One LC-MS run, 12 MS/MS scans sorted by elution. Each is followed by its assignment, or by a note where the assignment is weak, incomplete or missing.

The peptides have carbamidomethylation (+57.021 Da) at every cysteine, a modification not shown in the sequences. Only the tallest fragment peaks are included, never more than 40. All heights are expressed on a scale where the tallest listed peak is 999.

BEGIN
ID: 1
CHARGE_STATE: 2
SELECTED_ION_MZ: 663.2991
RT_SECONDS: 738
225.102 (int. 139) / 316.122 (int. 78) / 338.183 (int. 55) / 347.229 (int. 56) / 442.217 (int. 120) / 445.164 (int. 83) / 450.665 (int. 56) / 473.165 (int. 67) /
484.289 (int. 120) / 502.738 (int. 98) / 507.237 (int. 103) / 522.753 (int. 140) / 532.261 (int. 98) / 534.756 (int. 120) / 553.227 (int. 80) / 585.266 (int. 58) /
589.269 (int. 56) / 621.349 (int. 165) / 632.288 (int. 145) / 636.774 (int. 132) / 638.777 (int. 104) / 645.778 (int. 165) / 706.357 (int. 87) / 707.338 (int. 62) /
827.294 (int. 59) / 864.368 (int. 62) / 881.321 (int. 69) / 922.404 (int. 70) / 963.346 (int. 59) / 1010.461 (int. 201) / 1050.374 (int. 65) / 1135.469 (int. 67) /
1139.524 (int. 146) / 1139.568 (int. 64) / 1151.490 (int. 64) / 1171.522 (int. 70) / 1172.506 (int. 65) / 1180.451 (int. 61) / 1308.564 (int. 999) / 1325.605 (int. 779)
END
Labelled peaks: 1010.461 y8, 621.349 y5, 1139.524 y9, 484.289 y4, 445.164 b3, 347.229 y3
Match: WEEEMHHSLK - very likely, 90%
Formula: C58H84N16O18S
Observed mass: 1324.584 Da
Residues whose order the peaks leave open: E4-M5, S8-K10

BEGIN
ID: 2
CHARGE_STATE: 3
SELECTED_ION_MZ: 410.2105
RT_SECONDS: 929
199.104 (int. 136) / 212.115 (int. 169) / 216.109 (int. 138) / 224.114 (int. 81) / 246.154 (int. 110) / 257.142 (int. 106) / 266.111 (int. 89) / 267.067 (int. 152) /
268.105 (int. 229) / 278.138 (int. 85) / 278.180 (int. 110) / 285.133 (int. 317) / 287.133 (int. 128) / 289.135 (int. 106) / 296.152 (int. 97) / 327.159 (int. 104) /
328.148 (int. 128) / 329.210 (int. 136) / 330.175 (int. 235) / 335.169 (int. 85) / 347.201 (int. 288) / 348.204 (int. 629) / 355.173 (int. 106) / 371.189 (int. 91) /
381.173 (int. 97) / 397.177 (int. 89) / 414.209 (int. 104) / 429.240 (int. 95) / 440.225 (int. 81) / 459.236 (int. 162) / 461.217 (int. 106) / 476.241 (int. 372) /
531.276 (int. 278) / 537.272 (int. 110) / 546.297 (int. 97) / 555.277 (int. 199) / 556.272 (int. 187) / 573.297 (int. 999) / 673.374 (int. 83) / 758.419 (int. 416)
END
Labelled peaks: 573.297 y5, 758.419 y7, 476.241 y4, 285.133 b2, 347.201 y3, 330.175 y3-NH3, 555.277 y5-H2O, 556.272 y5-NH3, 328.148 PET internal, 246.154 y2, 257.142 a2
Match: FHWGKPETAR - near certain, 99%
Formula: C57H81N17O14
Observed mass: 1227.610 Da
Residues whose order the peaks leave open: F1-H2, G4-K5, A9-R10

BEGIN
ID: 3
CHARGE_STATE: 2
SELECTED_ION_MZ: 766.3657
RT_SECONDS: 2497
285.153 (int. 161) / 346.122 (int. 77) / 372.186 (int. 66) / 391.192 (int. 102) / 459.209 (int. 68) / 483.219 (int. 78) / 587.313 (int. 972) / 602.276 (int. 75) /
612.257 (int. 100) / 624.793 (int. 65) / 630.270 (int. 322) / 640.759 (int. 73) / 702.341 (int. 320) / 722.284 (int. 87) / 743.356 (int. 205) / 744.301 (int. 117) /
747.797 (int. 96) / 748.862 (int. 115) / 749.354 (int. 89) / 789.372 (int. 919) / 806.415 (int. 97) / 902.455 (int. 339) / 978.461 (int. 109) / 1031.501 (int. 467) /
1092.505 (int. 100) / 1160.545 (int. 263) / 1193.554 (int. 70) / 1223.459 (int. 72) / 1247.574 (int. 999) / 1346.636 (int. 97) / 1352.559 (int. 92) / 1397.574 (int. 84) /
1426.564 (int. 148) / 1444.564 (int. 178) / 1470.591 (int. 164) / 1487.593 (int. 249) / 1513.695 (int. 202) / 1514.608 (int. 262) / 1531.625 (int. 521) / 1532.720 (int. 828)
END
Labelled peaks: 1247.574 y11, 587.313 y5, 789.372 y7, 1031.501 y9, 902.455 y8, 630.270 b6, 702.341 y6, 1160.545 y10, 743.356 b7, 285.153 b3, 391.192 y3, 612.257 b6-H2O, 1346.636 y12, 483.219 b5-H2O, 346.122 SEE internal, 602.276 a6, 459.209 SEEI internal, 372.186 b4
Match: NAVSEEISDPVSER - near certain, 99%
Formula: C62H102N18O27
Observed mass: 1530.717 Da
Residues whose order the peaks leave open: N1-A2, P10-V11, S12-R14

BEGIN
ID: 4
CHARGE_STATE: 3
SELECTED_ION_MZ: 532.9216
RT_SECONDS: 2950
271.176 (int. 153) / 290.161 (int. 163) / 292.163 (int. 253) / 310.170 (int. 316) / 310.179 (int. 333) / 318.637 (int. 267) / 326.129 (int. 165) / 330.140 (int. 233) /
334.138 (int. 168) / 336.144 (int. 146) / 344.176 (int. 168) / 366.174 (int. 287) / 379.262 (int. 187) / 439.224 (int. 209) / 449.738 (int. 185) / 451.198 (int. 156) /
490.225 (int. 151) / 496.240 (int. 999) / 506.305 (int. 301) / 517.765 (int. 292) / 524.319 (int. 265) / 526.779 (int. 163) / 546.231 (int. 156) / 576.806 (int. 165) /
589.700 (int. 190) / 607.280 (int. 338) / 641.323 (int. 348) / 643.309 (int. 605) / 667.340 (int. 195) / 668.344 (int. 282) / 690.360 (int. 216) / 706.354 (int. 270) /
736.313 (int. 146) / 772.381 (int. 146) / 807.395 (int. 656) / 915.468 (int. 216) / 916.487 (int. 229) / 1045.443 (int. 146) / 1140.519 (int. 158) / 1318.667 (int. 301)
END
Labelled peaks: 496.240 y4, 807.395 b8-H2O, 643.309 y5, 310.179 y2, 706.354 b7-H2O, 439.224 b4, 667.340 b6, 334.138 FAD internal, 1140.519 y10-H2O, 1045.443 y9
Match: SLTHLDGTEFADYK - very likely, 90%
Formula: C71H105N17O25
Observed mass: 1595.743 Da
Residues whose order the peaks leave open: S1-H4, G7-E9, A11-D12, Y13-K14

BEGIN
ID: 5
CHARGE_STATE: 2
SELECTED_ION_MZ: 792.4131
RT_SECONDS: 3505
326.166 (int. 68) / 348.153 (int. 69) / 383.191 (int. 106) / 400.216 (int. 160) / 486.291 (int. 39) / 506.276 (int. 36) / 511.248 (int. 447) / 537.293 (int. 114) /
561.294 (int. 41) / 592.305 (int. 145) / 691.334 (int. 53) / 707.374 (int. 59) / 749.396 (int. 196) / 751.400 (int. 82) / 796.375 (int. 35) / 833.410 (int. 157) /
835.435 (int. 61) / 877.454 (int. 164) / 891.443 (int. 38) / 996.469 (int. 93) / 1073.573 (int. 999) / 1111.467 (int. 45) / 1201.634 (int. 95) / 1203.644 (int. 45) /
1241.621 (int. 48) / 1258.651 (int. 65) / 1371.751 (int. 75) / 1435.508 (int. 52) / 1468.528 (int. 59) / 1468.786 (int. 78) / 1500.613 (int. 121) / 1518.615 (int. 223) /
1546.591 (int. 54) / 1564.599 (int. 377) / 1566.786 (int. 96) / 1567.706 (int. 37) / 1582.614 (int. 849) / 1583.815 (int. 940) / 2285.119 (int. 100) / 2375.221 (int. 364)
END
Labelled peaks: 1073.573 y10, 1583.815 precursor, 511.248 b5, 749.396 y7, 877.454 y8, 592.305 y11-H2O^2, 537.293 y10^2, 383.191 b4, 1201.634 y11, 1468.786 y14, 1371.751 y13, 326.166 b3, 1258.651 y12, 835.435 b8, 707.374 b7, 1241.621 y12-NH3, 506.276 y4
Match: DPLGQPVQGVSVMTR - near certain, 99%
Formula: C67H114N20O22S
Observed mass: 1582.812 Da
Residues whose order the peaks leave open: P6-V7, G9-S11, V12-R15

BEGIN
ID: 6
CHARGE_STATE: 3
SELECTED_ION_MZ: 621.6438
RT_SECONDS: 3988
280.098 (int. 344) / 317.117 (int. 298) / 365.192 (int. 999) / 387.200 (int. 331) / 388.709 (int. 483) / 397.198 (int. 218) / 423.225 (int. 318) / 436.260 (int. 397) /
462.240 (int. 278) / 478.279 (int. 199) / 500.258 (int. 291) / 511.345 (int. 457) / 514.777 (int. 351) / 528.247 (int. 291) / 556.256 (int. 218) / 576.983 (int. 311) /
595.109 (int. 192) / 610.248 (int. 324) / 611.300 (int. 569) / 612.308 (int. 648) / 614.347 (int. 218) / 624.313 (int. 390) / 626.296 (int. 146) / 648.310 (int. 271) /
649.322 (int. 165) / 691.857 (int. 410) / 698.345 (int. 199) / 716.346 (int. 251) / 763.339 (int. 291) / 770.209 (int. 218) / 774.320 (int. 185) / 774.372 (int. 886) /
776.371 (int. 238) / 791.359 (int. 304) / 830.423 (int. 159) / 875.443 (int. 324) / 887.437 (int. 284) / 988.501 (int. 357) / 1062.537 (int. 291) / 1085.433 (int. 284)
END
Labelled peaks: 365.192 b3, 774.372 y6, 611.300 y5, 624.313 b5-NH3, 988.501 y8, 875.443 b7, 423.225 y3, 500.258 y12^3, 887.437 y7, 478.279 b4
Match: INHIYYATLYSTFEK - near certain, 99%
Formula: C89H127N19O25
Observed mass: 1861.910 Da
Residues whose order the peaks leave open: I1-H3, Y5-A7, S11-T12, F13-K15

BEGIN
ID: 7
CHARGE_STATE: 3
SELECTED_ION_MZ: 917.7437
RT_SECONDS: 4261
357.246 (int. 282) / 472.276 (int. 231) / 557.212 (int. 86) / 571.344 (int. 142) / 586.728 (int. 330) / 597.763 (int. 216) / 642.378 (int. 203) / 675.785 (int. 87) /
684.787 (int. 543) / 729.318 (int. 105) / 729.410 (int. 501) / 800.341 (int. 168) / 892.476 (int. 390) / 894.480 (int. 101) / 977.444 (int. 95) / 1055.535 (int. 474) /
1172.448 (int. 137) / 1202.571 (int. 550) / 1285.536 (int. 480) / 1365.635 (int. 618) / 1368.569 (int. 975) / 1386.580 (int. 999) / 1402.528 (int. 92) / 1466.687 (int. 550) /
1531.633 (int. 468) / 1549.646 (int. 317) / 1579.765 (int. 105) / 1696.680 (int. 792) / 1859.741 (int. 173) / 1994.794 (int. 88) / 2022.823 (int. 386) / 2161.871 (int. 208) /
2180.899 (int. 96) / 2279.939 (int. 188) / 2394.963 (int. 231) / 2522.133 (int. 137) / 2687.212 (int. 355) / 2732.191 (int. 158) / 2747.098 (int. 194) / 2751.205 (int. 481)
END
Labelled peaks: 1386.580 b13, 1368.569 b13-H2O, 1696.680 b15, 1365.635 y11, 1202.571 y10, 1466.687 y12, 684.787 b13-H2O^2, 729.410 y7, 2751.205 precursor, 1285.536 b12, 1055.535 y9, 1531.633 b14-H2O, 892.476 y8, 2022.823 b17, 586.728 b11^2, 1549.646 b14, 357.246 y3, 2394.963 b21, 472.276 y4, 642.378 y6, 2279.939 b20, 1859.741 b16, 800.341 b8, 571.344 y5, 2522.133 y21, 1172.448 b11, 1579.765 y13, 557.212 b6
Match: DGGPTEKDPDCITYM(+15.99)YYSAVDPIK - near certain, 99%
Formula: C120H179N27O43S2
Observed mass: 2750.209 Da
Residues whose order the peaks leave open: D1-G3, P4-E6, K7-D8, P9-C11, P22-K24

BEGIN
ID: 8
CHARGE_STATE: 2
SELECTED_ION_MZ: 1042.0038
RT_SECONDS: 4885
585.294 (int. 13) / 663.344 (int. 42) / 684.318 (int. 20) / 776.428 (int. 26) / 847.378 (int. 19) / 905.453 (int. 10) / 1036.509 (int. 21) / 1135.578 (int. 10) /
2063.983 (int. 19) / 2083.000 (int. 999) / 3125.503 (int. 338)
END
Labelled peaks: 2083.000 precursor, 663.344 y5, 776.428 y6, 1036.509 y8, 684.318 b6, 847.378 b7, 1135.578 y9
Match: LPSEQEYTVMELPYLDR - very likely, 90%
Formula: C93H143N21O31S
Observed mass: 2081.993 Da
Residues whose order the peaks leave open: L1-E6, M10-E11, P13-R17

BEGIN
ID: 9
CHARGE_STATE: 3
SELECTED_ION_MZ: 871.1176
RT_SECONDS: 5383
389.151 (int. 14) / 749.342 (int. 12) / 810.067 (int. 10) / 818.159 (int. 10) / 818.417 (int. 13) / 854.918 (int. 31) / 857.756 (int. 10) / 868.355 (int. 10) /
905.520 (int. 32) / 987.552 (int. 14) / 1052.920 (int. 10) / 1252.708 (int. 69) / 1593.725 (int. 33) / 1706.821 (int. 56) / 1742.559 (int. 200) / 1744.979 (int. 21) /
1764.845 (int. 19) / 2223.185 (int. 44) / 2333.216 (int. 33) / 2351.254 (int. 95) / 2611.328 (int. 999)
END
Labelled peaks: 2611.328 precursor, 2351.254 y20, 1252.708 y11, 1706.821 b14, 2223.185 y19, 1593.725 b13, 2333.216 y20-H2O, 905.520 y8, 1744.979 y15, 389.151 b3
Match: MEQSYDLHEILPHLGISNVFLR - very likely, 90%
Formula: C118H183N31O34S
Observed mass: 2610.331 Da
Residues whose order the peaks leave open: M1-E2, S4-L7, H8-L11, P12-H13, G15-R22

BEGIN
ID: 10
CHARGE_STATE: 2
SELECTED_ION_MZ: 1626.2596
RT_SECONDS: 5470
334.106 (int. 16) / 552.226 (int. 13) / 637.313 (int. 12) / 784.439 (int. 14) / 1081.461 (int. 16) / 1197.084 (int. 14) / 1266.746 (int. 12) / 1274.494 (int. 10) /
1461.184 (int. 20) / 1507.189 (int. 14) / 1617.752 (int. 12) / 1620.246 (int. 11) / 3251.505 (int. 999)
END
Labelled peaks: 3251.505 precursor, 1081.461 y8, 784.439 b8, 552.226 y4, 1617.752 precursor-NH3^2
Match: QLGFPGAISVTPGGQYGEGSGPIWLDDMNCK - toss-up, 60%; or another sequence or form - toss-up, 40%
Observed mass: 3250.505 Da

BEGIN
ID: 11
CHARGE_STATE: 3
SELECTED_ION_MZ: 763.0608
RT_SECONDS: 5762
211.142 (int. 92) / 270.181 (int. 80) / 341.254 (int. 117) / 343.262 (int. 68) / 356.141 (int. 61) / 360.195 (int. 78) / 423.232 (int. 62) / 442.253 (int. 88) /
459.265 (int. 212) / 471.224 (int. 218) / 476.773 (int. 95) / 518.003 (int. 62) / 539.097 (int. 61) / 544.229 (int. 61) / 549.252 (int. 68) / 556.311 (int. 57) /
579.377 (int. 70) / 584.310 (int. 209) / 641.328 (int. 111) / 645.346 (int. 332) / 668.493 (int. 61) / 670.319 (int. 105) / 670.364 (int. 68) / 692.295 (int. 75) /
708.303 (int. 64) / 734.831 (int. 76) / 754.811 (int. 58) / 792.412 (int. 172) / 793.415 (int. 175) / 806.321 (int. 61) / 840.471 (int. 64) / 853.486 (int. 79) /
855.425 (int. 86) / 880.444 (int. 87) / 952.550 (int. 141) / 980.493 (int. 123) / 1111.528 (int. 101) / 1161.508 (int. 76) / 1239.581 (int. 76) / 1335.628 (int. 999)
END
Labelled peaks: 1335.628 y11, 645.346 y5, 471.224 PLME internal, 459.265 y4, 584.310 PLMEI internal, 793.415 y6 iso1, 792.412 y6, 952.550 b9, 980.493 y8, 211.142 PL internal, 270.181 b3, 360.195 y3, 579.377 b6, 356.141 PEE internal
Match: VVAVPLMEIPEETSFWVGQR - very likely, 90%
Formula: C105H163N25O30S
Observed mass: 2286.161 Da
Residues whose order the peaks leave open: V1-A3, V4-L6, M7-I9, P10-E12, T13-S14, G18-R20

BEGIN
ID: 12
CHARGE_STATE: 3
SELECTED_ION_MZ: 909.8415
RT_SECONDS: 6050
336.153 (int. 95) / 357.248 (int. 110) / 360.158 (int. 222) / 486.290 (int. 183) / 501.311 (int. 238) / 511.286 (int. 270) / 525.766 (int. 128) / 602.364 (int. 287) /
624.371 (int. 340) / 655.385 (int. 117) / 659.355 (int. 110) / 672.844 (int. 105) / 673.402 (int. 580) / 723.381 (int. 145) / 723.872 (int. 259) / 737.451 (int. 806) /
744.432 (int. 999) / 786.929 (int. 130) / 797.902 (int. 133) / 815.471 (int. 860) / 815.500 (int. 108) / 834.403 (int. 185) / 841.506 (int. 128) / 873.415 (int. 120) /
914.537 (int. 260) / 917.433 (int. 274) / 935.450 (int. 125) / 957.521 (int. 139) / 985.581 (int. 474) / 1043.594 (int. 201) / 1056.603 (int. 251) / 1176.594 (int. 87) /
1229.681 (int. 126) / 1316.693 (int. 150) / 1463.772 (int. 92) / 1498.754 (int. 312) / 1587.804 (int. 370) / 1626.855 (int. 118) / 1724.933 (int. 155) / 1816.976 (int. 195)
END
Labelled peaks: 744.432 y7, 815.471 y8, 737.451 b8, 673.402 y6, 985.581 y10, 624.371 b7, 602.364 y5, 511.286 PTAAGI internal, 914.537 y9, 1056.603 y11, 501.311 y4, 1724.933 b17-H2O, 655.385 y6-H2O, 336.153 YTA internal
Match: ILPTAAGIPMELSLYTAAVAAATVQVR - very likely, 90%
Formula: C123H207N31O36S
Observed mass: 2726.503 Da
Residues whose order the peaks leave open: I1-G7, P9-T16, V24-R27

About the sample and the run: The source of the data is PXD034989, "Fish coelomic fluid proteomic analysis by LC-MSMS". Digestion of the proteins employed trypsin. Source instrument: timsTOF Pro.